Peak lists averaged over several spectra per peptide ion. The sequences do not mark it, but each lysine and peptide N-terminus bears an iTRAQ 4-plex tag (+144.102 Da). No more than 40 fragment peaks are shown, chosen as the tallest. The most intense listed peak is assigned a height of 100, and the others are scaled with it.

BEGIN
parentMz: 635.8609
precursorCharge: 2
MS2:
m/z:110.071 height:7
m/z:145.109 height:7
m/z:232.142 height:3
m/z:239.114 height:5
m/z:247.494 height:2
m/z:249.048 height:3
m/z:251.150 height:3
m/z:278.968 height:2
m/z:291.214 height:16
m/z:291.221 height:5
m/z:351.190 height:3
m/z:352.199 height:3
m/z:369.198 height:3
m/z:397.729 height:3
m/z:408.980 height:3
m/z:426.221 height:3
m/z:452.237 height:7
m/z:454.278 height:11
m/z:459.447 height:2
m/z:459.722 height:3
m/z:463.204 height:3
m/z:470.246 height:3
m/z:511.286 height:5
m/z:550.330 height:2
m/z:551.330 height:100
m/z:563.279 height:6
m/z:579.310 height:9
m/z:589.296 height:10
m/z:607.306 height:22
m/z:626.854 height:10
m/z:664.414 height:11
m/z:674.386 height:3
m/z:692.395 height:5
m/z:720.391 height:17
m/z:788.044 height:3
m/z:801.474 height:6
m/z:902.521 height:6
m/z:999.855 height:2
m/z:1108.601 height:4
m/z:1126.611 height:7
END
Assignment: SHTHIPYK (prob. 0.99)
PTMs: only the fixed ones
Calculated monoisotopic mass: 1269.7073 Da
Explained intensity: 83%
Order not shown by the fragments: none
Peak annotations: imm H (110.07) | whole tag (145.11) | b_1 (232.14) | internal HT (239.11) | internal HI (251.15) | y_1 (291.21) | b_2-H2O (351.19) | internal THI (352.20) | b_2 (369.20) | b_3-H2O (452.24) | y_2 (454.28) | b_3 (470.25) | y_7-H2O++ (511.29) | y_3 (551.33) | a_4 (579.31) | b_4-H2O (589.30) | b_4 (607.31) | p-H2O++ (626.85) | y_4 (664.41) | a_5 (692.40) | b_5 (720.39) | y_5 (801.47) | y_6 (902.52)

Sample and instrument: Organism of origin: Plasmodium falciparum. Note that fragmentation was by HCD.